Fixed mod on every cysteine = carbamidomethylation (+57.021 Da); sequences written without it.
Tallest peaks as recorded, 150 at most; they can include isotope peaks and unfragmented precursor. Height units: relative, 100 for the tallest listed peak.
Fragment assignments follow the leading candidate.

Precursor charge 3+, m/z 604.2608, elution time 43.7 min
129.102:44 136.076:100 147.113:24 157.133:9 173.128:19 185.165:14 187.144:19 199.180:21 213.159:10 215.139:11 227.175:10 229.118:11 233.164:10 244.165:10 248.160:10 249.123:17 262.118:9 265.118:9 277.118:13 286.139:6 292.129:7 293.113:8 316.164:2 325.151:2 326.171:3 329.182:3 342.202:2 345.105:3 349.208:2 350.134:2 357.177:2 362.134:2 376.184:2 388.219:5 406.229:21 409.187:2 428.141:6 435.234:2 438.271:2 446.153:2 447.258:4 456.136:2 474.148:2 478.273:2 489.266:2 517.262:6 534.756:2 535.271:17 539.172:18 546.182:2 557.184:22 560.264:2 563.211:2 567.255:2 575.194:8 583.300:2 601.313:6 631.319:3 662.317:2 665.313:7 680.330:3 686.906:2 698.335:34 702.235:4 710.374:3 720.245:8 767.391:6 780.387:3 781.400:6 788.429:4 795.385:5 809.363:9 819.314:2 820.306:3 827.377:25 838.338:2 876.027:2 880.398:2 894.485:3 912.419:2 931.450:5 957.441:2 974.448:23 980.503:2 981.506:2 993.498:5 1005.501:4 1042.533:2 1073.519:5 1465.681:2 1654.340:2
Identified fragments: 129.102 is y1-H2O; 136.076 is Imm-Y; 147.113 is y1; 248.160 is y2; 249.123 is int FE-CO; 265.118 is int TY; 277.118 is int FE; 293.113 is int EY; 345.105 is int DDN; 349.208 is y3; 350.134 is int YEG; 376.184 is int VFE; 388.219 is y4-H2O; 406.229 is y4; 446.153 is a4; 456.136 is b4-H2O; 474.148 is b4; 517.262 is y5-H2O; 535.271 is y5; 557.184 is b5-H2O; 575.194 is b5; 680.330 is y6-H2O; 698.335 is y6; 720.245 is b6-H2O; 809.363 is y7-H2O; 819.314 is b7-H2O; 820.306 is b7-NH3; 827.377 is y7; 974.448 is y8; 1073.519 is y9
Proposed peptides:
#1 EDDNTYVFEYEGTTK (prob. 99%)
Formula: C79H111N17O32
Precursor mass error: +1.4 ppm
Explained intensity: 58%
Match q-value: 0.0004
Stretches of unproven order: E1-N4

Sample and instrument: The sample was taken from Capra hircus. Rumen fluid bead-beaten in SDS/DTT lysis buffer, short SDS-PAGE clean-up, in-gel trypsin digestion, C18 ZipTip; nano-LC-MS/MS on Q Exactive HF, label-free quantification (FragPipe/MSFragger, IonQuant). Conditions of this sample: material: rumen fluid. The sample was digested using trypsin. Mass spectrometer used: Q Exactive HF.